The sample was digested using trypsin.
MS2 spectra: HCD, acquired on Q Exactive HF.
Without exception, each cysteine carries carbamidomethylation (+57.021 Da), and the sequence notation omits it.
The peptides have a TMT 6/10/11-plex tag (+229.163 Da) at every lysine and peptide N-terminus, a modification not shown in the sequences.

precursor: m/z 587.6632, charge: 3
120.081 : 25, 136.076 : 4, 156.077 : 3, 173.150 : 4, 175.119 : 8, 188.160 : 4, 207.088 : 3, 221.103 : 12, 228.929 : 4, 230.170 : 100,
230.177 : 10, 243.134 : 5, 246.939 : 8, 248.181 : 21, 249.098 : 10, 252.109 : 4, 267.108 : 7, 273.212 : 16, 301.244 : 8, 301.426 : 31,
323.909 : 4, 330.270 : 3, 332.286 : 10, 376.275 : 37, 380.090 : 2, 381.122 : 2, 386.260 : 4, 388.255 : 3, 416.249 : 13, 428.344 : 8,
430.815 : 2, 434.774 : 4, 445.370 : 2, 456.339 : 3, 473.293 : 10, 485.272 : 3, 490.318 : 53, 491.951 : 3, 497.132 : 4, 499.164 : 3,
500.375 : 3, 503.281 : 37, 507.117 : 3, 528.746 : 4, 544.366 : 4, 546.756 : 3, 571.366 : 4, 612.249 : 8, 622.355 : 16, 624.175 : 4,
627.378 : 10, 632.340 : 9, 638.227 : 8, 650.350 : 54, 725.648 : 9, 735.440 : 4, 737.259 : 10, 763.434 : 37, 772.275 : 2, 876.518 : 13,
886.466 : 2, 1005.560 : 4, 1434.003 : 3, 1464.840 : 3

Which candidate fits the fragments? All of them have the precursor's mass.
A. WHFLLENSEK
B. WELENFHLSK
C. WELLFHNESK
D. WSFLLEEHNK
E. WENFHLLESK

Pick D, WSFLLEEHNK.

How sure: high
Peak annotations: 376.275 [y1], 490.318 [y2], 627.378 [y3], 416.249 [b1], 503.281 [b2], 650.350 [b3], 763.434 [b4], 876.518 [b5], 1005.560 [b6], 473.293 [y2-17], 485.272 [b2-18], 632.340 [b3-18], 388.255 [a1], 622.355 [a3], 735.440 [a4], 243.134 [internal-LE], 249.098 [internal-EH-18], 252.109 [internal-HN], 267.108 [internal-EH], 120.081 [immonium F], 230.170 [intact tag]